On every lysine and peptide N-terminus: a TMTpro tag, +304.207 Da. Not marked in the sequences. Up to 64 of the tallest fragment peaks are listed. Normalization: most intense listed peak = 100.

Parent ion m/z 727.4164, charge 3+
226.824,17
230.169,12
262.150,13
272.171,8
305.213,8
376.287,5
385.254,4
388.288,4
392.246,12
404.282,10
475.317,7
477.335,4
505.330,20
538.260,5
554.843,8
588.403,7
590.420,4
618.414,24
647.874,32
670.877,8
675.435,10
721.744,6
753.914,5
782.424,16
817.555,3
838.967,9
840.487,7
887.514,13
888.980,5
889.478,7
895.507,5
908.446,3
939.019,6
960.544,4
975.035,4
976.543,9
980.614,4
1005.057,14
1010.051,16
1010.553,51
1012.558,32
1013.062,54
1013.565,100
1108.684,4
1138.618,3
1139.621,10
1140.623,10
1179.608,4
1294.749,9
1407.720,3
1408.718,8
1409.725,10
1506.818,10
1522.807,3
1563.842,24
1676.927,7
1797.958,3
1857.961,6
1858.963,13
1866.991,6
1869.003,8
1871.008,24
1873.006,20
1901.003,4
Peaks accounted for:
262.15: y2 +SR
538.26: y4 +FE
908.45: y7 +LQE
670.88: y8++ +K
888.98: y12++
404.28: b1 +V
475.32: b2 +A
588.40: b3 +L
840.49: b5 +HD
376.29: a1
721.74: precursor-NH3+++
305.21: intact tag
889.48: y12++ isotope
Best candidate: VALHDKLQEFESR
Posterior probability: 0.90
Chemical formula: C85[13C]14H160N22[15N]4O28
Calculated mass: 2179.2246 Da
Mass error: +1.2 ppm
Matched intensity: 12%
Bond coverage: 7 of 12
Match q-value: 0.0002
Precursor neutral mass: 2179.227 Da

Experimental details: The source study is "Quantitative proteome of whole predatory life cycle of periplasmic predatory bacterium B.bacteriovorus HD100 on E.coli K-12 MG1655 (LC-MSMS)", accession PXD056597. This sample is of Bdellovibrio bacteriovorus HD100 origin. Conditions of this sample: strain: HD100 and K-12 MG1655; material: cell pellet; genotype: wild type; medium: Ca/HEPES buffer. For digestion, trypsin was used. These spectra were measured on Orbitrap Fusion Lumos.